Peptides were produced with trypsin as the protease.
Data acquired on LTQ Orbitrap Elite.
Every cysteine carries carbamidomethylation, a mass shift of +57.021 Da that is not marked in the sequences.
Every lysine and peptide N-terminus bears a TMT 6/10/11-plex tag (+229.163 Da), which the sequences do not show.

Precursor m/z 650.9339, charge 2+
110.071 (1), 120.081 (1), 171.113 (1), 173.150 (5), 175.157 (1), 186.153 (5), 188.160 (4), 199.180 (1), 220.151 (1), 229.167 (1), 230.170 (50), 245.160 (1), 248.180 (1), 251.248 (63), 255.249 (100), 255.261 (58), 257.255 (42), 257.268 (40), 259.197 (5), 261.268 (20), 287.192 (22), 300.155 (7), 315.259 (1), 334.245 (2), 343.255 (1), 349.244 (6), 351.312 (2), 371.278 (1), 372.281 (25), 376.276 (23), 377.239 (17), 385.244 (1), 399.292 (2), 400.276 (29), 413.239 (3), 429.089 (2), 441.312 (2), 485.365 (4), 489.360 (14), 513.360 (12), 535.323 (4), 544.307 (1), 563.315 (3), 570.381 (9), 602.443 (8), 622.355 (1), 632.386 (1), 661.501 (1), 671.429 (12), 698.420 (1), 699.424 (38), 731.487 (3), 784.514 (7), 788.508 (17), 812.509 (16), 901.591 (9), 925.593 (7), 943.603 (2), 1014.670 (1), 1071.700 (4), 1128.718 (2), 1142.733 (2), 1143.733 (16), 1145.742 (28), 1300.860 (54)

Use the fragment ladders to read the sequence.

The neutral mass is 1299.853 Da for the 2+ precursor at m/z 650.9339.

The y-ion series, read from the C-terminus, with a start of 19.018 (water plus a proton):
y1 376.276: +357.258 = K(+229.16)
y2 489.360: +113.084 = L/I
y3 602.443: +113.083 = L/I
y4 731.487: +129.044 = E
y5 788.508: +57.021 = G
y6 901.591: +113.083 = L/I
y7 1014.670: +113.079 = L/I
Going from the last y ion to the whole peptide (MH+): 286.19 = G with the terminal +229.16

The b ladder begins at 1.007 (a proton) and is read from the N-terminus:
b1 287.192: +286.185 = G with the terminal +229.16
b2 400.276: +113.084 = L/I
b3 513.360: +113.084 = L/I
b4 570.381: +57.021 = G
b5 699.424: +129.043 = E
b6 812.509: +113.085 = L/I
b7 925.593: +113.084 = L/I
The gap from the last b ion to the whole peptide (MH+, less water) is 357.26, which corresponds to K(+229.16)

The match is the peptide GIIGEIIK. Its calculated mass is 1299.853 Da. The mass differences alone cannot distinguish L from I.

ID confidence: very strong
Fragment matches: p (1300.86), tag ion (230.17), b5 (699.42), b2 (400.28), a2 (372.28), y1 (376.28), b1 (287.19), y5 (788.51), b6 (812.51), y2 (489.36), a5 (671.43), b3 (513.36), y6 (901.59), b4 (570.38), y3 (602.44), b7 (925.59), a6 (784.51), internal IGE (300.16), a1 (259.20), a3 (485.37), y4 (731.49), internal IIGE (413.24), y7 (1014.67)